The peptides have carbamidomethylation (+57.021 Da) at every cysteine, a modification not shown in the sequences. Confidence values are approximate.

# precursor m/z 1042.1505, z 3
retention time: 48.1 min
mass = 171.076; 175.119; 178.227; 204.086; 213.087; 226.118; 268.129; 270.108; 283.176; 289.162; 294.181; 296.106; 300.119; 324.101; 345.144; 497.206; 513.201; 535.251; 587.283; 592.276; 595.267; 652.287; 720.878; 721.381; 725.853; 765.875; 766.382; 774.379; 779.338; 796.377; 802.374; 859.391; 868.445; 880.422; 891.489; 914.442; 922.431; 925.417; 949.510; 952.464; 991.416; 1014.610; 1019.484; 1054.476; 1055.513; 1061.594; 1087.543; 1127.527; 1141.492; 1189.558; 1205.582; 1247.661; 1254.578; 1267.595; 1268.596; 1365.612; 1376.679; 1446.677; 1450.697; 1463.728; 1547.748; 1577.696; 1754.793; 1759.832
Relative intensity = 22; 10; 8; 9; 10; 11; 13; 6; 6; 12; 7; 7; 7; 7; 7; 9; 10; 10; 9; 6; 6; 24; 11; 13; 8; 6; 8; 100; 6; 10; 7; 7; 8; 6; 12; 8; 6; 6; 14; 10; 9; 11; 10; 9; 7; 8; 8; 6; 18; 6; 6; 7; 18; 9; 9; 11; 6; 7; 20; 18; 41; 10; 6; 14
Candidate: no confident match
Precursor neutral mass: 3123.430 Da

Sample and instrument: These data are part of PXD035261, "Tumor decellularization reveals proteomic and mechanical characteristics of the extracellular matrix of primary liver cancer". Species of origin: Homo sapiens. The digestion used trypsin. MS instrument: Orbitrap Fusion Lumos | fragmentation: HCD.